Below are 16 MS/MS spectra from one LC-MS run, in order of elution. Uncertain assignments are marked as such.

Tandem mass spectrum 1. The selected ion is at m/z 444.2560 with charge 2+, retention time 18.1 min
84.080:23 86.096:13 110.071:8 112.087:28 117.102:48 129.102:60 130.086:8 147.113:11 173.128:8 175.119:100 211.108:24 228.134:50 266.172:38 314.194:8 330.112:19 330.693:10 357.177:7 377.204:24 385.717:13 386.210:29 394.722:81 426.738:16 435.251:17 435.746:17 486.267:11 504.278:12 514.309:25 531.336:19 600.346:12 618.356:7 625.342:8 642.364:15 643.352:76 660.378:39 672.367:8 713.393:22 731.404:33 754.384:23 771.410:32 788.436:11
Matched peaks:
ion	m/z
y1	175.119
y6²⁺	394.722
y5-NH3	643.352
b2	228.134
y5	660.378
y4²⁺	266.172
y6-NH3	771.410
y6-NH3²⁺	386.210
imm. R-NH3	112.087
y4-NH3	514.309
b2-NH3	211.108
b6	713.393
y4	531.336
precursor-NH3²⁺	435.746
precursor-H2O²⁺	435.251
y5-H2O	642.364
y6-H2O²⁺	385.717
imm. L/I	86.096
int ESLR	486.267
y6	788.436
y5²⁺	330.693
y2-NH3	314.194
b3	357.177
Proposed peptides: {"VQESLRR": "40%", "something unlisted": "60%"}

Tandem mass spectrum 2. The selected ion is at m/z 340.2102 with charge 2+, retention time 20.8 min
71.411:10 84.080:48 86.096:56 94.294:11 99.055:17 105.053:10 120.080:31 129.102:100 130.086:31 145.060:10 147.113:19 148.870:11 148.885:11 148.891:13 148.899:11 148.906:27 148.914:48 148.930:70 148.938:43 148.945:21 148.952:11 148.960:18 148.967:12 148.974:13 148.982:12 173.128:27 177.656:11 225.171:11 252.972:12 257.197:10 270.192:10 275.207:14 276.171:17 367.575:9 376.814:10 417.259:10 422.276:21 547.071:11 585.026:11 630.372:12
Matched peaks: no ion series assigned
Proposed peptides: no peptide assigned

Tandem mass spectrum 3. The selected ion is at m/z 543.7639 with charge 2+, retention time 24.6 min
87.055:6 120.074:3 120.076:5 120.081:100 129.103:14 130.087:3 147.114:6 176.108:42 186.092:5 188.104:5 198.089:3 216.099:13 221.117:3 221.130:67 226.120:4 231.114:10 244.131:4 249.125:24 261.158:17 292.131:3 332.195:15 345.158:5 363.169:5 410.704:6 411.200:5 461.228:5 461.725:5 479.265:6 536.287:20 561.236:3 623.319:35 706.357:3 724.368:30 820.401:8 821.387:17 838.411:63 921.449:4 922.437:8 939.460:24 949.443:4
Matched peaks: no ion series assigned
Proposed peptides: none found

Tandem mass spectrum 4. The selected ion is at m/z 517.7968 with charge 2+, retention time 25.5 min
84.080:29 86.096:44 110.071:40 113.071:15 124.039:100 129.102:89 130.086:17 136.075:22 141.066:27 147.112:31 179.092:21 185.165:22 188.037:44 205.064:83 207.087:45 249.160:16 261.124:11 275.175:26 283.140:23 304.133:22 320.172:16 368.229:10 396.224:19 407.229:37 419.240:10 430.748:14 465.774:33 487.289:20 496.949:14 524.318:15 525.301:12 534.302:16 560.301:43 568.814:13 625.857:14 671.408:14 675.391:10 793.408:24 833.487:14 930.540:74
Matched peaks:
ion	m/z
y1-H2O	129.102
imm. L/I	86.096
y3	407.229
y1	147.112
imm. K-NH3	84.080
y6	793.408
imm. Y	136.075
b6²⁺	396.224
y1-NH3	130.086
Proposed peptides: {"KIEEKYPK": "45%", "something unlisted": "55%"}

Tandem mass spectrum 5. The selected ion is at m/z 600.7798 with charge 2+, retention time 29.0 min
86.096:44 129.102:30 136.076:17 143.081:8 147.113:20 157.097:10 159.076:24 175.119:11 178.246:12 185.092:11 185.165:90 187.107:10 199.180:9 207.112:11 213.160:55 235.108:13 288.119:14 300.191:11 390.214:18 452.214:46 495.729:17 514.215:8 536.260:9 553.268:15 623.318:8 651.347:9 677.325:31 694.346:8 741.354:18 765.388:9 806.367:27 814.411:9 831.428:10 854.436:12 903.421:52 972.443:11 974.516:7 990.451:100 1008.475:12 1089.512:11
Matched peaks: no ion series assigned
Proposed peptides: none found

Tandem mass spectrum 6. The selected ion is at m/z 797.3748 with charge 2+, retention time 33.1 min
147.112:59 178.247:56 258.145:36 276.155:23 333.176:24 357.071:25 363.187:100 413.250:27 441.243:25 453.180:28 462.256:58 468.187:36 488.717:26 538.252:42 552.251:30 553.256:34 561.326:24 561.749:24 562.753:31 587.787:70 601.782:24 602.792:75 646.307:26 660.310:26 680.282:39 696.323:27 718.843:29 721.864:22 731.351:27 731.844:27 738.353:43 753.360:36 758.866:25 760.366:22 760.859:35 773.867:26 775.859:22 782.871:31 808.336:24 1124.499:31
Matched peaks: no ion series assigned
Proposed peptides: no peptide assigned

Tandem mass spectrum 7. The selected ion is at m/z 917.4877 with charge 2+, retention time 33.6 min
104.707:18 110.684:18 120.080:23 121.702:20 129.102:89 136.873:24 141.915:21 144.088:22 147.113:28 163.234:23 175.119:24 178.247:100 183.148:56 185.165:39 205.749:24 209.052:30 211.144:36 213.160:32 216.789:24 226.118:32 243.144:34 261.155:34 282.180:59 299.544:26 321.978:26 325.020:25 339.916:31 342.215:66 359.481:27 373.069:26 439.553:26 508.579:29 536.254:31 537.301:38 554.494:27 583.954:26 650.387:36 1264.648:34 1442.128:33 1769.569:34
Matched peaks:
ion	m/z
y1-H2O	129.102
b3	342.215
y4	537.301
y5	650.387
y2	261.155
y11	1264.648
b2	243.144
b2-NH3	226.118
b10²⁺	536.254
y1	147.113
Proposed peptides: {"NKVEVSDNANIIYINK": "98%"}
Elemental formula: C80H132N22O27
Share of listed intensity explained: 31%
Cleavages seen: 8 of 15

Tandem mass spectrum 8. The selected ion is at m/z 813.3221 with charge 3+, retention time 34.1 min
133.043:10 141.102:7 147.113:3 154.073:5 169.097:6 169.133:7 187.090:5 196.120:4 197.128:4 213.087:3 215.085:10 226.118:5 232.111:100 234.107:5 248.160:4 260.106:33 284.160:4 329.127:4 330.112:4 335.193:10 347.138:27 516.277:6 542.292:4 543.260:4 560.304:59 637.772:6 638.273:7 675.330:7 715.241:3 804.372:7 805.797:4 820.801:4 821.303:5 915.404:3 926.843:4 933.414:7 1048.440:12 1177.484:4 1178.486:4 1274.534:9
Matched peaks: no ion series assigned
Proposed peptides: no confident match

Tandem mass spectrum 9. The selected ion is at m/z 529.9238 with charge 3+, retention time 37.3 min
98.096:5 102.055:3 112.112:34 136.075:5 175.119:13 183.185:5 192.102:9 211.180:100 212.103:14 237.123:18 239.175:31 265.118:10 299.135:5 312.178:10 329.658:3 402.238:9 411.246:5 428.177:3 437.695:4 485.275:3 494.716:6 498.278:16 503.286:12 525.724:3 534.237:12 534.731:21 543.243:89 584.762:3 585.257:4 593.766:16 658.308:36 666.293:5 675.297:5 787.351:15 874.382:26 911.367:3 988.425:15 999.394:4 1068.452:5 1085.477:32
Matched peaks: no ion series assigned
Proposed peptides: no peptide assigned

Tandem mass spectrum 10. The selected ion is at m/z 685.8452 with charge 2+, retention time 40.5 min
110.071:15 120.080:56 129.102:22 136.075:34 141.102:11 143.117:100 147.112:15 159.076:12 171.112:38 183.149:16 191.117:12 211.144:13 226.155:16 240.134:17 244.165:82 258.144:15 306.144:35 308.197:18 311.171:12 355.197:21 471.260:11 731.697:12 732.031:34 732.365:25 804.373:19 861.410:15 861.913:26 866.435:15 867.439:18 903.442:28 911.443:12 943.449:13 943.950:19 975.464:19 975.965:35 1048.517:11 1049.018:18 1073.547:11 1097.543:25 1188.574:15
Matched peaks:
ion	m/z
imm. F	120.080
imm. Y	136.075
y1-H2O	129.102
y1	147.112
a2	191.117
Proposed peptides: {"FALEDLKEYDK": "35%", "something unlisted": "65%"}

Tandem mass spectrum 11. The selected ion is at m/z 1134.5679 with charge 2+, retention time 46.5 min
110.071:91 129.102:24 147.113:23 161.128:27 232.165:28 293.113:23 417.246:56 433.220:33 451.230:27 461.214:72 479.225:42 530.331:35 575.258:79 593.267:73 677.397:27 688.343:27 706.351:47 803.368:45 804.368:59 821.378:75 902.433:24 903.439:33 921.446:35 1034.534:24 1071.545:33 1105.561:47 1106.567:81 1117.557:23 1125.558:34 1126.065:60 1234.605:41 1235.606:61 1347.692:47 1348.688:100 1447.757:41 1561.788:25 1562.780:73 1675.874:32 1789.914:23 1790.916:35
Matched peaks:
ion	m/z
y13	1562.780
b5	593.267
y10 M+1	1235.606
precursor-NH3²⁺	1126.065
b6	706.351
y9	1105.561
b12	1347.692
y10	1234.605
precursor-H2O²⁺	1125.558
y14	1675.874
b6-H2O	688.343
y1-H2O	129.102
b9	1034.534
y1	147.113
Proposed peptides: {"ETSFQILKSEIAQRC(+57.02)SNEK": "40%", "something unlisted": "60%"}

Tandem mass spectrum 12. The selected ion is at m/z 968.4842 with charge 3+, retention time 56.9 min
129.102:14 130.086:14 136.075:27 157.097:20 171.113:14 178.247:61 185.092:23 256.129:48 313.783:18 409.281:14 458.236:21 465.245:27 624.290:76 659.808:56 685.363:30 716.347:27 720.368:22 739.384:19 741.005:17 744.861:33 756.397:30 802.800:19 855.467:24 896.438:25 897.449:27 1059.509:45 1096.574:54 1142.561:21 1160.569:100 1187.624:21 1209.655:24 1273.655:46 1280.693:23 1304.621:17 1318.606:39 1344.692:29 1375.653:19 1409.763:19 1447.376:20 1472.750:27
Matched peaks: no ion series assigned
Proposed peptides: unknown

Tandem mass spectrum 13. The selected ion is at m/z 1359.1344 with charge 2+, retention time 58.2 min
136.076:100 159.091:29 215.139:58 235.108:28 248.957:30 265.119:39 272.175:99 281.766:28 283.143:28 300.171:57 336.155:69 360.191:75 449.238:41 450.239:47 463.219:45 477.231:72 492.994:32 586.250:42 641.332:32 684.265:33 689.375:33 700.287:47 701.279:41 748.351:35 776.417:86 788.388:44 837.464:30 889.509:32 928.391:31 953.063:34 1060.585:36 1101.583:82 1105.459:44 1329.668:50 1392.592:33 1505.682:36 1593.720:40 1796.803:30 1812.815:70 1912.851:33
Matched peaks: no ion series assigned
Proposed peptides: unassigned

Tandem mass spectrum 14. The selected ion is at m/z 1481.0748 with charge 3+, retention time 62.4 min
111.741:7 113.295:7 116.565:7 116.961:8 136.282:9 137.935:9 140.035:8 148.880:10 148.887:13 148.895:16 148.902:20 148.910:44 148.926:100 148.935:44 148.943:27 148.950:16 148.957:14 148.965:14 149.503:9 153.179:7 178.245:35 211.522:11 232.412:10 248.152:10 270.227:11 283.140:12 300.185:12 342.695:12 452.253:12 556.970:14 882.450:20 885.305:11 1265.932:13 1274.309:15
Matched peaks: no ion series assigned
Proposed peptides: no reliable match

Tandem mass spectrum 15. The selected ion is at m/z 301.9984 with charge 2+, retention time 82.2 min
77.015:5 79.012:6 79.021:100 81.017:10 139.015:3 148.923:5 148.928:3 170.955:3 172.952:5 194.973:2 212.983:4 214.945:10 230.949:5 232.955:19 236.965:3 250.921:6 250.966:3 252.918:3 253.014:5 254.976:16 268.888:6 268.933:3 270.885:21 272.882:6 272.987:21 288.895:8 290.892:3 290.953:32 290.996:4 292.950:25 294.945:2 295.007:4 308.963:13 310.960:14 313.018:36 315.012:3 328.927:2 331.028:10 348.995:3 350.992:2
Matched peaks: no ion series assigned
Proposed peptides: no reliable match

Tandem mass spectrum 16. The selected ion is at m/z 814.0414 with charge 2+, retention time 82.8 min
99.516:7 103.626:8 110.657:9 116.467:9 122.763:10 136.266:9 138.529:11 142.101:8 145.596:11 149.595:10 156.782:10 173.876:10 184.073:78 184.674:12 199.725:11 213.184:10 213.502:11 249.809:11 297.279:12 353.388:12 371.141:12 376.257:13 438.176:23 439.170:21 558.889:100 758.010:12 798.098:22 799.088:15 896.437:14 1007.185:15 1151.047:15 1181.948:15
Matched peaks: no ion series assigned
Proposed peptides: no peptide assigned

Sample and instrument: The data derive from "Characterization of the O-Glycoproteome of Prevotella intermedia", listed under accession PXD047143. The sample analysed here came from Prevotella intermedia ATCC 25611 = DSM 20706. Cleavage enzyme: trypsin. Instrument of acquisition: Orbitrap Fusion Lumos.